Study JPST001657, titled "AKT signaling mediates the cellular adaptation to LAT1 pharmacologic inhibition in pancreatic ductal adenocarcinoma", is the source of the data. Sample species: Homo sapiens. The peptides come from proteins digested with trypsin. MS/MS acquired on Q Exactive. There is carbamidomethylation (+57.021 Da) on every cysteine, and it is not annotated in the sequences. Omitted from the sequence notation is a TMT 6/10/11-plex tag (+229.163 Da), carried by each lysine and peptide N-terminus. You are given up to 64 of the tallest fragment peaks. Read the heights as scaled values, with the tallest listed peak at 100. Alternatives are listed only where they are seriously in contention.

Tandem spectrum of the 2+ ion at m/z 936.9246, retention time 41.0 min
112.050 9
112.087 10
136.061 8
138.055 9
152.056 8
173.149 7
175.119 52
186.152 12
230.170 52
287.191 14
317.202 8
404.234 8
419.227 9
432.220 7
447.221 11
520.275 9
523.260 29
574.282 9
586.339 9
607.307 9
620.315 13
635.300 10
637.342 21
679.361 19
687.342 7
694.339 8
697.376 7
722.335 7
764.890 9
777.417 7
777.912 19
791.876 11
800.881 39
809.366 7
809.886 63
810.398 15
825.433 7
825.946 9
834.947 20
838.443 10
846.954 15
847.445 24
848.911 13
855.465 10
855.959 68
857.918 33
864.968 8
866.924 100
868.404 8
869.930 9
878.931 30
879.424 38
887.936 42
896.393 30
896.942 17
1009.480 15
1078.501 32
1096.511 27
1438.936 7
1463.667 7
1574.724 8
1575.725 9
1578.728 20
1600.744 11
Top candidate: GCTSSSSLS[+79.9663]PPRGDR - 0.99
Modifications: phosphorylation on S9
Precursor mass error: -2.8 ppm
Share of listed intensity explained: 36%
Backbone bonds with an ion: 9 of 14
Protein's organism: Homo sapiens
Precursor neutral mass: 1871.835 Da
Explained peaks: [(112.087, "imm R-NH3"), (175.119, "y1"), (230.170, "whole tag"), (287.191, "b1"), (419.227, "a2"), (447.221, "b2"), (520.275, "a3"), (523.260, "internal PPRGD"), (607.307, "a4"), (635.300, "b4"), (679.361, "y6-H2O"), (694.339, "a5"), (697.376, "y6"), (722.335, "b5"), (800.881, "b14-H3PO4++"), (809.366, "b6"), (868.404, "a7"), (887.936, "precursor-H3PO4++"), (896.393, "b7"), (1009.480, "b8"), (1078.501, "b9-H3PO4"), (1600.744, "b14-H3PO4")]